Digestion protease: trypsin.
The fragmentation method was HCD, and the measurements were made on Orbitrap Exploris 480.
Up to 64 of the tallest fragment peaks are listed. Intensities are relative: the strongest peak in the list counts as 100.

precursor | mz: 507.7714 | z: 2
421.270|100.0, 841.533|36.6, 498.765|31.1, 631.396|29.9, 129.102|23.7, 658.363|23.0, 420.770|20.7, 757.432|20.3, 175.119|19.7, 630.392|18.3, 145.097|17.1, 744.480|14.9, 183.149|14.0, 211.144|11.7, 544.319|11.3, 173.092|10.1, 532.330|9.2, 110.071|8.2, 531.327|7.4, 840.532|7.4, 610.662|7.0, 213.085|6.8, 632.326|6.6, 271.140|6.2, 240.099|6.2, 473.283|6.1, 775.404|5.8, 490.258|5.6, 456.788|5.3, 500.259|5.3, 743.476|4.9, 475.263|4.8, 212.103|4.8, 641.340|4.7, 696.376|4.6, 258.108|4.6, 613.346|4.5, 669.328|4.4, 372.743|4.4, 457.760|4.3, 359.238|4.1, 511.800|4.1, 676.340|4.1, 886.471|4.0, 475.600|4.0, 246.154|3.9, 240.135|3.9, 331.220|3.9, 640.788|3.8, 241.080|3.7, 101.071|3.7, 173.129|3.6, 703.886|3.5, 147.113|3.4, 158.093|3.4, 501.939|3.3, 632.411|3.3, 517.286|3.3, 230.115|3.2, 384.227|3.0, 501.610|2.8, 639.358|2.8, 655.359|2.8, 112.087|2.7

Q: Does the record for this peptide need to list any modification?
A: No, none.

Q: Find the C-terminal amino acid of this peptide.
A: Arginine, R.

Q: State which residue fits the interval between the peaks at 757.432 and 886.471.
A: That is a gap of 129.039, so it matches glutamate (E) (residue mass 129.043).

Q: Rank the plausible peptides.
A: QEVNANLAR (prob. 0.99)

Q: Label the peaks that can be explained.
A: y1 175.119 | y2 246.154 | y3 359.238 | y4 473.283 | y5 544.319 | y6 658.363 | y7 757.432 | y8 886.471 | b2 258.108 | y1-NH3 158.093 | y6-NH3 641.340 | b2-H2O 240.099 | b2-NH3 241.080 | a1 101.071 | a2 230.115 | prec-H2O(2+) 498.765 | immonium R-NH3 112.087
Apparently also in the isolation window: TAPLVEKVR [z=2] - b2 173.092 | y4 531.327 | y5 630.392 | y6 743.476 | y7 840.532